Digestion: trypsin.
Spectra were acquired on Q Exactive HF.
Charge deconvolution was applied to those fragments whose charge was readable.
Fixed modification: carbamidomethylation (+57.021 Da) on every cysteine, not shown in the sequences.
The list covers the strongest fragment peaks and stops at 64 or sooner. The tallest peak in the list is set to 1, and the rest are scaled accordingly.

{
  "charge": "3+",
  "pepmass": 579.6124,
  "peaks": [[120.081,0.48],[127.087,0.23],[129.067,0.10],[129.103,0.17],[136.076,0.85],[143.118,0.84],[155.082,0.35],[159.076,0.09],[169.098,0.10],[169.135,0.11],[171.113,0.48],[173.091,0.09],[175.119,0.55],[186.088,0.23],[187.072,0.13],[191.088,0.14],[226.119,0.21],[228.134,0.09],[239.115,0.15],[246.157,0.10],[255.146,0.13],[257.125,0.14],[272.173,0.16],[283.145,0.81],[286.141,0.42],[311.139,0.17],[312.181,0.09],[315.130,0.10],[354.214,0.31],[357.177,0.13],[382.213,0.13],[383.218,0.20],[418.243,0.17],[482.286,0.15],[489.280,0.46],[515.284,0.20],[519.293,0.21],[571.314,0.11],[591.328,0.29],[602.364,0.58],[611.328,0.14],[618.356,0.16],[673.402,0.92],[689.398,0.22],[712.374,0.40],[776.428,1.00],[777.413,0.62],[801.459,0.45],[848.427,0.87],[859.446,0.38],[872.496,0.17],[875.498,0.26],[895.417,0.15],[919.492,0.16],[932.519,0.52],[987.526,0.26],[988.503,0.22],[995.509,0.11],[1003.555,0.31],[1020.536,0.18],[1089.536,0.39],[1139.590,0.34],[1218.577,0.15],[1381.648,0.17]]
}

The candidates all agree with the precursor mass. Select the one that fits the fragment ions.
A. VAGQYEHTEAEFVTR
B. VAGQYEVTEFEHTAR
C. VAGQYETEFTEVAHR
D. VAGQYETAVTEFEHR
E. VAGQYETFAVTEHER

C = VAGQYETEFTEVAHR.

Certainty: confident
Explained peaks: 136.076 imm. Y | 143.118 a2 | 175.119 y1 | 171.113 b2 | 120.081 imm. F | 712.374 y6 | 1089.536 y9 | 859.446 y7 | 383.218 y3 | 1381.648 y11 | 482.286 y4 | 1218.577 y10 | 611.328 y5 | 257.125 internal AGQ | 228.134 b3 | 312.181 y2